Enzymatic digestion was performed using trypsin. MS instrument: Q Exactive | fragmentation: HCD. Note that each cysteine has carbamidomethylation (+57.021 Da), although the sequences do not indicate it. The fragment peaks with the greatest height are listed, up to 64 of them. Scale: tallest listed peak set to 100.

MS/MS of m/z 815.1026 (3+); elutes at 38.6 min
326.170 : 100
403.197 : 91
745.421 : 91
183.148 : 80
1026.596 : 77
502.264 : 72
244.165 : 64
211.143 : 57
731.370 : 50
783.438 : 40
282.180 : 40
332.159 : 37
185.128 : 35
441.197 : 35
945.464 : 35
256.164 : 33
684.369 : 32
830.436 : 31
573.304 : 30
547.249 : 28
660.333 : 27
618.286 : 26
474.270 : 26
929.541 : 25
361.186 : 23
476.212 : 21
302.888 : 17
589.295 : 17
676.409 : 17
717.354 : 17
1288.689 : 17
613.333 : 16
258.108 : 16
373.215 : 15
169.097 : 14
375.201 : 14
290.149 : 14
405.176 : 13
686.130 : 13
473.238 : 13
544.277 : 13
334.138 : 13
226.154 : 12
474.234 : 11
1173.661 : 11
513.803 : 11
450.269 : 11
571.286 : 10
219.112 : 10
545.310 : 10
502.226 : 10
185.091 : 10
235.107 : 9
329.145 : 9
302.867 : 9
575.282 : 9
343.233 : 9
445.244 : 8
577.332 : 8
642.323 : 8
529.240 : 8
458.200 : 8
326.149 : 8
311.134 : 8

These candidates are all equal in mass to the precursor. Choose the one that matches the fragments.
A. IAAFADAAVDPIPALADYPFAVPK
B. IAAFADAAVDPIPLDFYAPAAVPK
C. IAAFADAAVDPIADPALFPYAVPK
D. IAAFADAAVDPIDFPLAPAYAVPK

IAAFADAAVDPIDFPLAPAYAVPK, candidate D.

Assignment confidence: high
What each peak is: 244.165 is y2; 343.233 is y3; 577.332 is y5; 745.421 is y7; 373.215 is y7(2+); 929.541 is y9; 1026.596 is y10; 513.803 is y10(2+); 1173.661 is y11; 1288.689 is y12; 185.128 is b2; 256.164 is b3; 474.270 is b5; 589.295 is b6; 660.333 is b7; 731.370 is b8; 830.436 is b9; 945.464 is b10; 226.154 is y2-18; 571.286 is b6-18; 642.323 is b7-18; 258.108 is int(ADA); 282.180 is int(PLA); 290.149 is int(AAF); 326.170 is int(DPI); 329.145 is int(ADAA); 332.159 is int(PAY); 334.138 is int(FAD); 361.186 is int(AAFA); 403.197 is int(APAY); 405.176 is int(AFAD); 441.197 is int(DPID); 450.269 is int(PLAPA); 473.238 is int(PIDF); 502.264 is int(PAYAV); 613.333 is int(PLAPAY)